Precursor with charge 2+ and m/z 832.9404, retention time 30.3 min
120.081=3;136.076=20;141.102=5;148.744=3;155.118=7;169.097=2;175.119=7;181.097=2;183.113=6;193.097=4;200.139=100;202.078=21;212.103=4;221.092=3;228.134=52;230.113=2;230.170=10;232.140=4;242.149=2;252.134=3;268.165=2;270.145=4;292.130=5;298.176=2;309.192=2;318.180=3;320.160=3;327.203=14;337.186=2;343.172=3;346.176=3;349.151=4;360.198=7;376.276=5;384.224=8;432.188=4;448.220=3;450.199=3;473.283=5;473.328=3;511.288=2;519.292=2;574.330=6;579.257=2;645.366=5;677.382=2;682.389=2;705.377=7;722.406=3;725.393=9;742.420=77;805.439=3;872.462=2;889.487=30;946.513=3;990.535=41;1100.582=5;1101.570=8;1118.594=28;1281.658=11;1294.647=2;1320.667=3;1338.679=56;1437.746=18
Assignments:
  175.119 y1 +R
  232.140 y2 +G
  360.198 y3 +Q
  473.283 y4 +I
  574.330 y5 +T
  645.366 y6 +A
  742.420 y7 +P
  889.487 y8 +F
  990.535 y9 +T
  1118.594 y10 +Q
  1281.658 y11 +Y
  1338.679 y12 +G
  1437.746 y13 +V
  228.134 b2 +NI
  327.203 b3 +V
  384.224 b4 +G
  343.172 y3-17
  725.393 y7-17
  872.462 y8-17
  1100.582 y10-18
  1101.570 y10-17
  1320.667 y12-18
  309.192 b3-18
  200.139 a2
  141.102 internal PA-28
  169.097 internal PA
  193.097 internal GY-28
  212.103 internal QT-18
  221.092 internal GY
  230.113 internal QT
  242.149 internal IQ
  252.134 internal PAT-18
  270.145 internal PAT
  292.130 internal YQ
  320.160 internal VGY
  346.176 internal TFP
  349.151 internal GYQ
  448.220 internal VGYQ
  450.199 internal GYQT
  511.288 internal PATIQ
  120.081 imm(F)
  136.076 imm(Y)
Candidate: NIVGYQTFPATIQGR
Conf.: confident, 99%
Modified residues: none
Chemical formula: C75H117N21O22
Calculated mass: 1663.8682 Da
Stretches of unproven order: N1-I2

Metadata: The sample comes from Chryseobacterium sp. P567. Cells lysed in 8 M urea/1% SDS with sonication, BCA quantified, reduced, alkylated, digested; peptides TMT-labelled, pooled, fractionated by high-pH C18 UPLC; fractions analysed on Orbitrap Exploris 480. Sample details: strain: WX1; material: cells; time: 24 h; medium: doxycycline degradation medium. The proteins had been digested by trypsin. Recorded with HCD fragmentation (instrument: Orbitrap Exploris 480).